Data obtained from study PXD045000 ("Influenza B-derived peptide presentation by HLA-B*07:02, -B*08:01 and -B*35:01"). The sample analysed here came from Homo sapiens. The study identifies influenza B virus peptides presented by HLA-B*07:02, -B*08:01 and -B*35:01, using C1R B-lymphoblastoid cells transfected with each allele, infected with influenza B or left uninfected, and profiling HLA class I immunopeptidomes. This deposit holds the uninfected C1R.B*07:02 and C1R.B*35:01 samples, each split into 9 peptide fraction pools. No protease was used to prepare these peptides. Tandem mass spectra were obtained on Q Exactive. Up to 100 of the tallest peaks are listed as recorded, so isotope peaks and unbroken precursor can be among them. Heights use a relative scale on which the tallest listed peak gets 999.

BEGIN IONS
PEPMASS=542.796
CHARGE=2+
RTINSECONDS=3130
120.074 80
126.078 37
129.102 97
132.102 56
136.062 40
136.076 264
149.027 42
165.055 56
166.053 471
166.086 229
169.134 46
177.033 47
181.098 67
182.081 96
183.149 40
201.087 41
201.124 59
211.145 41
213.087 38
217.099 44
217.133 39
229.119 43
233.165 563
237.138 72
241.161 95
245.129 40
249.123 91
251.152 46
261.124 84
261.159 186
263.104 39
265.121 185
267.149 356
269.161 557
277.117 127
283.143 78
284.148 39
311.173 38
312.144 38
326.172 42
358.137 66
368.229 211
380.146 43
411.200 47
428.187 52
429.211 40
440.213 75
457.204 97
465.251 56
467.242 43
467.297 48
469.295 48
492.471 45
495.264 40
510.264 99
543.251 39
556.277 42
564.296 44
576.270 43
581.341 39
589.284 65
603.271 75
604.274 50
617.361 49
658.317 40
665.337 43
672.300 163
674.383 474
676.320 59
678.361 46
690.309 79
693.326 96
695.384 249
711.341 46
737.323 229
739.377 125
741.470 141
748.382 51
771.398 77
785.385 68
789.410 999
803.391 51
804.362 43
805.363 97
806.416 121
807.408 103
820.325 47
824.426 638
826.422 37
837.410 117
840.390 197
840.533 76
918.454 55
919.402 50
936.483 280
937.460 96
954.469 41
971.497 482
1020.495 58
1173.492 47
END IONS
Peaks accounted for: y1 = 132.102; y2 = 269.161; y3 = 368.229; y4 = 467.297; y5 = 581.341; y6 = 695.384; y7 = 824.426; y8 = 971.497; b2 = 261.159; y2-H2O = 251.152; y6-NH3 = 678.361; y7-H2O = 806.416; y8-NH3 = 954.469; a2 = 233.165; int ENN = 358.137; int ENNV = 457.204
Suggested sequence: IFENNVVHL
Reliability: 99%
Mods: none; Calculated monoisotopic mass: 1083.5713 Da; Explained intensity: 29%; Bond coverage: 8 of 8; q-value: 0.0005; Protein: Insulin receptor (INSR, P06213); Residues: 861-869; Taxon: Homo sapiens; Precursor neutral mass: 1083.577 Da